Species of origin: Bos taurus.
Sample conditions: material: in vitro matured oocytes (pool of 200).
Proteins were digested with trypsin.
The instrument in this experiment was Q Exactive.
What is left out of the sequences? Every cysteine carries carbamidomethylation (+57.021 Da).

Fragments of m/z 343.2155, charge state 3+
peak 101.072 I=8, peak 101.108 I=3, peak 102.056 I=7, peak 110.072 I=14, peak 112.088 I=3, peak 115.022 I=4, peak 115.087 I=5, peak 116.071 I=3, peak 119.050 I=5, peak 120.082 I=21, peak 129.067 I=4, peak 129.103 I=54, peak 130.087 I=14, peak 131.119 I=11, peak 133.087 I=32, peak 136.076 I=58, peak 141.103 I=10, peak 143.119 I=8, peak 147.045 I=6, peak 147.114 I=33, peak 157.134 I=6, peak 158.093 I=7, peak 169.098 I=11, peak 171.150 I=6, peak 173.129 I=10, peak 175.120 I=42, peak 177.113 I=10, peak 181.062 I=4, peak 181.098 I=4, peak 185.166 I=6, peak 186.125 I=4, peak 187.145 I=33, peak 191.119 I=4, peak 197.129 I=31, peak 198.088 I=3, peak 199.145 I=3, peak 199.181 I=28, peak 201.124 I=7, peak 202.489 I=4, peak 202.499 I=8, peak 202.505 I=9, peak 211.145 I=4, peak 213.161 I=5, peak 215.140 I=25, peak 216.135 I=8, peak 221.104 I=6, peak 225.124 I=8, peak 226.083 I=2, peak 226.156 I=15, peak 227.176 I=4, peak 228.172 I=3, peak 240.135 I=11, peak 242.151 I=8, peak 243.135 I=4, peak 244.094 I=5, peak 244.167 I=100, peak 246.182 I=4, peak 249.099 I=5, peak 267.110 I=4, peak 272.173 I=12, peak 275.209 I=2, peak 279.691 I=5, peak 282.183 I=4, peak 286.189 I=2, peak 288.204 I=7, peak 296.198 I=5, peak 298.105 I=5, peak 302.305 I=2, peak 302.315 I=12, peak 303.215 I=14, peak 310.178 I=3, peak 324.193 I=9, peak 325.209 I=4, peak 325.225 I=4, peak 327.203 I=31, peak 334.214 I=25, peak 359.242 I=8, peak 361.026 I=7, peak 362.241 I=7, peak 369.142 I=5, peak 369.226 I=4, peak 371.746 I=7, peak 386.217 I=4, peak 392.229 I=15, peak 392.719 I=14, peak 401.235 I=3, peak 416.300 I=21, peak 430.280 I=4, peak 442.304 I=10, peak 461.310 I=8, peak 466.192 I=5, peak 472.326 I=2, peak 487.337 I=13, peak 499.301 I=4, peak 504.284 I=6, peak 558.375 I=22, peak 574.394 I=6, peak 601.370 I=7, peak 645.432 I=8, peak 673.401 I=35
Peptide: LLQDAALKR 0.99
Mods: none; Chemical formula: C45H82N14O13; Precursor mass error: +5.9 ppm; Explained intensity: 21%; Bond coverage: 7 of 8; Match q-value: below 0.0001
Fragment assignments: 175.12 is y1; 673.40 is y6; 199.18 is a2; 558.38 is y5; 416.30 is y3; 392.23 is y7-H2O++; 392.72 is y7-NH3++; 303.22 is y2; 487.34 is y4; 101.07 is Imm-Q; 158.09 is y1-NH3; 279.69 is y5++; 227.18 is b2; 112.09 is Imm-R-NH3; 101.11 is Imm-K; 401.24 is y7++; 286.19 is y2-NH3